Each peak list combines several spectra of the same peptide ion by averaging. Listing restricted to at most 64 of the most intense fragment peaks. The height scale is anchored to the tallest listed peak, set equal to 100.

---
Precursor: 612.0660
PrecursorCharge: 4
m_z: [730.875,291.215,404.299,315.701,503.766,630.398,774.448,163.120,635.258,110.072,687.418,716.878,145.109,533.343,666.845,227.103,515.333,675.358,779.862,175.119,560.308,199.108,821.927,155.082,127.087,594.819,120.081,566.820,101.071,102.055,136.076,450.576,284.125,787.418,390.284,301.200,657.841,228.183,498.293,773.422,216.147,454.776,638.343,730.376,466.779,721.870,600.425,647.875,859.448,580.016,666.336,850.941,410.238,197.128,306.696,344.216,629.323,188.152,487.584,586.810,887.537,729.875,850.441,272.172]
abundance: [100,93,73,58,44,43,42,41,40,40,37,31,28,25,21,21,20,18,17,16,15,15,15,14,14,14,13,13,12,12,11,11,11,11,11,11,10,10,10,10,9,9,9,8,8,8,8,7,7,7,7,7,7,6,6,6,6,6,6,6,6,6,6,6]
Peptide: (+144.10)-ASGC(+57.02)DVK(+144.10)LS(+79.97)SGQISGPEIK(+144.10) (prob. 80%) / (+144.10)-ASGC(+57.02)DVK(+144.10)LSS(+79.97)GQISGPEIK(+144.10) (prob. 20%)
The peaks do not settle the modification site.
Peak identities (top candidate): 291.215 = y1, 404.299 = y2, 533.343 = y3, 630.398 = y4, 315.701 = y4²⁺, 687.418 = y5, 344.216 = y5²⁺, 774.448 = y6, 887.537 = y7, 216.147 = b1, 635.258 = b5, 503.766 = b7²⁺, 560.308 = b8²⁺, 779.862 = b12²⁺, 515.333 = y3-H2O, 306.696 = y4-H2O²⁺, 594.819 = b9-H3PO4²⁺, 666.845 = b11-H3PO4²⁺, 730.875 = b12-H3PO4²⁺, 787.418 = b13-H3PO4²⁺, 859.448 = b15-H3PO4²⁺, 188.152 = a1, 127.087 = int. GP-CO, 155.082 = int. GP, 199.108 = int. PE-CO, 227.103 = int. PE, 284.125 = int. GPE, 101.071 = imm(Q), 102.055 = imm(E), 145.109 = tag ion

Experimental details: Sample: Mus musculus. Fragmentation | HCD.